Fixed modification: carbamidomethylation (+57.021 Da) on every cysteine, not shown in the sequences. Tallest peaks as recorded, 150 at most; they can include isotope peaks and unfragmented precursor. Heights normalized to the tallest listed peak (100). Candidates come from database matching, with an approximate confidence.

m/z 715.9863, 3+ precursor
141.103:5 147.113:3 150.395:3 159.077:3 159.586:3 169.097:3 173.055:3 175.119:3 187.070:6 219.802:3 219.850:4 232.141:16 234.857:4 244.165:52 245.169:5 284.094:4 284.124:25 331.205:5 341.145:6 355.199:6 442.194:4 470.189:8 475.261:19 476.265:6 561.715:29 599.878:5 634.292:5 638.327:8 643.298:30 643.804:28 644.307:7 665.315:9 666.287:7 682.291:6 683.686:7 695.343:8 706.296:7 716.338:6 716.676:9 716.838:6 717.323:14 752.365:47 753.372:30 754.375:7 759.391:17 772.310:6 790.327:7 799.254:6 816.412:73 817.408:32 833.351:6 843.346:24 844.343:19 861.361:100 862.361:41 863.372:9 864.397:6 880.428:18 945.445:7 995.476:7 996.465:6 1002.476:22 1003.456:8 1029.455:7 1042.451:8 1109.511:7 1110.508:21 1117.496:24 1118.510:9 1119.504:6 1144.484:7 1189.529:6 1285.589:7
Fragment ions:
  147.113 y1
  244.165 y2
  759.391 y7
  816.412 y8
  945.445 y9
  1002.476 y10
  1117.496 y11
  1285.589 y13
  643.298 y13(2+)
  790.327 b7
  861.361 b8
  1029.455 b10
  1144.484 b11
  355.199 y3-H2O
  634.292 y13-H2O(2+)
  470.189 b4-NH3
  772.310 b7-H2O
  843.346 b8-H2O
  141.103 int(AP-CO)
  159.077 int(SA)
  169.097 int(AP)
  173.055 int(DG)
  187.070 int(AD)
  284.124 int(PAD)
  341.145 int(PADG)
  245.169 y2 13C
  643.804 y13(2+) 13C
  644.307 y13(2+) 13C2
  817.408 y8 13C
  844.343 b8-H2O 13C
  862.361 b8 13C
Peptide: KDENESSAPADGEGGSELQ(+0.98)PK
ID confidence: high, 90%
PTMs: deamidation on Q19
Theoretical neutral mass: 2144.9346 Da
Precursor mass error: +1.2 ppm
Source protein: Telomeric repeat-binding factor 2 (TERF2, Q15554)
Organism: Homo sapiens
Neutral mass: 2144.937 Da

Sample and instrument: The specimen is from Homo sapiens. Experimental condition: strain: NB4; material: cells; medium: RPMI-1640; method: label-free nanoLC-MS/MS, Q Exactive, Top10 HCD. Digestion of the proteins employed trypsin. Fragmentation used: HCD.